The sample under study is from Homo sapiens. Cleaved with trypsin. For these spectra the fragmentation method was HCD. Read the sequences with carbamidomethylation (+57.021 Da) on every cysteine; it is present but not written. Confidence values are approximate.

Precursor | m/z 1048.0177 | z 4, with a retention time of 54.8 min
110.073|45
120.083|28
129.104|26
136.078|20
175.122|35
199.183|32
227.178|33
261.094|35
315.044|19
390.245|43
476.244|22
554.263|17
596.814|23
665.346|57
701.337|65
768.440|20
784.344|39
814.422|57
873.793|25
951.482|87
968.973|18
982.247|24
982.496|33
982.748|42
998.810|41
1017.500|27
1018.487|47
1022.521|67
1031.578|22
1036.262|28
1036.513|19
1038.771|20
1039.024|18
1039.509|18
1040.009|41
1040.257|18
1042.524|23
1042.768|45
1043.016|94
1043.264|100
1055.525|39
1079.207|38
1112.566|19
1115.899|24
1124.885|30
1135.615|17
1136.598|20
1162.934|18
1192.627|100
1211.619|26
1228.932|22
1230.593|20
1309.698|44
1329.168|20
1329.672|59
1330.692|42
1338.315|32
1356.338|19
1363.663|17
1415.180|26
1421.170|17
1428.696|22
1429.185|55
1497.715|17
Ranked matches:
- [Acetyl]-MELKAEEEEVGGVQPVSIQAFASSSTLHGLAHIFSYER	very likely
Elemental formula: C185H286N48O61S
Theoretical neutral mass: 4188.0474 Da
Precursor mass error: -1.4 ppm
Bond coverage: 11 of 37
Protein match: Acid-sensing ion channel 1 (ASIC1, P78348)
Observed mass: 4188.042 Da
Fragment ions:
110.073|45 = immonium H
120.083|28 = immonium F
129.104|26 = unknown
136.078|20 = immonium Y
175.122|35 = y1
199.183|32 = unknown
227.178|33 = unknown
261.094|35 = unknown
315.044|19 = unknown
390.245|43 = unknown
476.244|22 = y7^2
554.263|17 = y4
596.814|23 = y10^2
665.346|57 = y11^2
701.337|65 = y5
768.440|20 = unknown
784.344|39 = unknown
814.422|57 = y6
873.793|25 = unknown
951.482|87 = y7
968.973|18 = unknown
982.247|24 = unknown
982.496|33 = unknown
982.748|42 = unknown
998.810|41 = unknown
1017.500|27 = unknown
1018.487|47 = unknown
1022.521|67 = y8
1031.578|22 = unknown
1036.262|28 = unknown
1036.513|19 = unknown
1038.771|20 = unknown
1039.024|18 = y19-NH3^2
1039.509|18 = b19-H2O^2
1040.009|41 = b19-NH3^2
1040.257|18 = unknown
1042.524|23 = unknown
1042.768|45 = unknown
1043.016|94 = unknown
1043.264|100 = unknown
1055.525|39 = unknown
1079.207|38 = unknown
1112.566|19 = unknown
1115.899|24 = unknown
1124.885|30 = unknown
1135.615|17 = y9
1136.598|20 = unknown
1162.934|18 = unknown
1192.627|100 = y10
1211.619|26 = y22^2
1228.932|22 = unknown
1230.593|20 = unknown
1309.698|44 = y24^2
1329.168|20 = unknown
1329.672|59 = y11
1330.692|42 = unknown
1338.315|32 = unknown
1356.338|19 = unknown
1363.663|17 = unknown
1415.180|26 = unknown
1421.170|17 = unknown
1428.696|22 = unknown
1429.185|55 = unknown
1497.715|17 = unknown